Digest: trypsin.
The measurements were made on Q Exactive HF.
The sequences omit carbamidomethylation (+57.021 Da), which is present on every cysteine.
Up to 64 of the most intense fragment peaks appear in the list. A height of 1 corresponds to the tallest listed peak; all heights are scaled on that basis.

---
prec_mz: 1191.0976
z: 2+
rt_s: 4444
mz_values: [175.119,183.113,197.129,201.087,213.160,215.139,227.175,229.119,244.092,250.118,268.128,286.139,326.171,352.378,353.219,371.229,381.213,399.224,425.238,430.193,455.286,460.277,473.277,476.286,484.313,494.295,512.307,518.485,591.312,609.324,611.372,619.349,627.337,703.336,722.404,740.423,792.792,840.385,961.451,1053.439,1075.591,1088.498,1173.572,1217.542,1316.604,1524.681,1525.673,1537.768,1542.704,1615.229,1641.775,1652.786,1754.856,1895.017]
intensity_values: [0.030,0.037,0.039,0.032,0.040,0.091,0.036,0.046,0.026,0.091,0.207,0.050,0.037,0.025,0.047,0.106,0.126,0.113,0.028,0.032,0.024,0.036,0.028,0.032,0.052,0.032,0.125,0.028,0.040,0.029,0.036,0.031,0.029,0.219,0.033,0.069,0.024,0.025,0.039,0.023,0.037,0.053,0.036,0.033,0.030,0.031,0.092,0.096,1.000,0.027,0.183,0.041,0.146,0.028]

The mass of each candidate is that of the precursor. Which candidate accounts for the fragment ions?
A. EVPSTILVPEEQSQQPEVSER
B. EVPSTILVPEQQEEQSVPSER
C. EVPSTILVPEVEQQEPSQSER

Answer: C

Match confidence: 99%
Fragment assignments:
m/z 175.119: y1
m/z 197.129: internal-VP
m/z 213.160: internal-LV
m/z 215.139: internal-TI
m/z 227.175: internal-IL
m/z 229.119: b2
m/z 268.128: internal-PST-18
m/z 286.139: internal-PST
m/z 326.171: b3
m/z 399.224: internal-PSTI
m/z 425.238: internal-VPEV
m/z 512.307: internal-PSTIL
m/z 609.324: b6-18
m/z 627.337: b6
m/z 703.336: y6
m/z 722.404: b7-18
m/z 740.423: b7
m/z 1088.498: y9
m/z 1217.542: y10
m/z 1316.604: y11
m/z 1524.681: y13-18
m/z 1525.673: y13-17
m/z 1542.704: y13
m/z 1641.775: y14
m/z 1754.856: y15